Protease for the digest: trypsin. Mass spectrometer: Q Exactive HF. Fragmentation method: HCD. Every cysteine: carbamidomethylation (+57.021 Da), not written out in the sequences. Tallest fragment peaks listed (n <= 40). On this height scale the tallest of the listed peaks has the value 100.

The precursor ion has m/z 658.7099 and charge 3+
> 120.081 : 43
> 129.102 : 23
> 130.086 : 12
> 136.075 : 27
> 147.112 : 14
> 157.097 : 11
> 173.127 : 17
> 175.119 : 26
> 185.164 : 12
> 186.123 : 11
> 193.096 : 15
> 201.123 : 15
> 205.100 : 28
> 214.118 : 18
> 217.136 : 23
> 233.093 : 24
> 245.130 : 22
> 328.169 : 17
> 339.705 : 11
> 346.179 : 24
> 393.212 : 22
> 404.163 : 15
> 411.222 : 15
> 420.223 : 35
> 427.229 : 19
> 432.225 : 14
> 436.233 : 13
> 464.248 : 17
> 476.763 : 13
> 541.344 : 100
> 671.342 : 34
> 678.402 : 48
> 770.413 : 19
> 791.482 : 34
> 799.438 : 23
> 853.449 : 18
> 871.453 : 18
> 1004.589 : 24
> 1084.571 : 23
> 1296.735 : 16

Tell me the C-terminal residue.
Arginine, symbol R.

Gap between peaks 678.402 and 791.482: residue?
Between the peaks lies a gap of 113.080, matching leucine or isoleucine (L/I), for which the residue mass is 113.084.

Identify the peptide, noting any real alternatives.
RLEGTNVTVNVLHPGIVR
Confidence in the match: 99%
Other possibilities: none

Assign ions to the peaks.
173.127	int. VT-CO
175.119	y1
186.123	int. NV-CO
201.123	int. VT
214.118	int. NV
339.705	y6^2+
427.229	b8-H2O^2+
436.233	b8^2+
476.763	b9-H2O^2+
541.344	y5
671.342	b6
678.402	y6
770.413	b7
791.482	y7
853.449	b8-H2O
871.453	b8
1004.589	y9
1084.571	b10

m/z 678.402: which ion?
For m/z 678.402, the assignment is y6: the last 6 residues (HPGIVR), charge 1+.

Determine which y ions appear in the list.
y1, y5, y6, y7 and y9.

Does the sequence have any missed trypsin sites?
1, namely after R1.

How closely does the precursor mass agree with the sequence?
Theory gives m/z 658.7130; the error is then -4.6 ppm.